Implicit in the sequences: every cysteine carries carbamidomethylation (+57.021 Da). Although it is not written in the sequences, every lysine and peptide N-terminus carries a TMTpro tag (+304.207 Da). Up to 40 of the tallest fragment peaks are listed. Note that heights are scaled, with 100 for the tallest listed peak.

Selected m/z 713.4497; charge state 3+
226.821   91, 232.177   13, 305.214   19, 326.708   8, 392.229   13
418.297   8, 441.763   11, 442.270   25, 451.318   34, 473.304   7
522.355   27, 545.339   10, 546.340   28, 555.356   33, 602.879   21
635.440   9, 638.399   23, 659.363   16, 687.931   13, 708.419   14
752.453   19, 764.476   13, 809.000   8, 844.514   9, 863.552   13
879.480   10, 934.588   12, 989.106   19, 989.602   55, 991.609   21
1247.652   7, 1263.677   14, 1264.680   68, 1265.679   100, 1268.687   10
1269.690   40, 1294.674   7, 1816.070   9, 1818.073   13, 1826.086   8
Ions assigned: y1 +K 451.318; y2 +A 522.355; y3 +L 635.440; y4 +E 764.476; y5 +V 863.552; y6 +A 934.588; b2 +PA 473.304; b4 +AD 659.363; b5++ +K 546.340; b6++ +L 602.879; b7++ +A 638.399; b8++ +V 687.931; b9++ +E 752.453; b10++ +L 809.000; b11++ +A 844.514; tag ion 305.214
Best match: PAADKLAVELAK (very strong)
Modified residues: only the fixed ones | Chemical formula: C79[13C]21H171N17[15N]6O26 | Error: -0.9 ppm | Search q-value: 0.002 | Precursor neutral mass: 2137.327 Da | Residues the ladder does not order: P1-A2, A3-D4

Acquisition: The proteins had been digested by trypsin. The instrument was Orbitrap Fusion Lumos.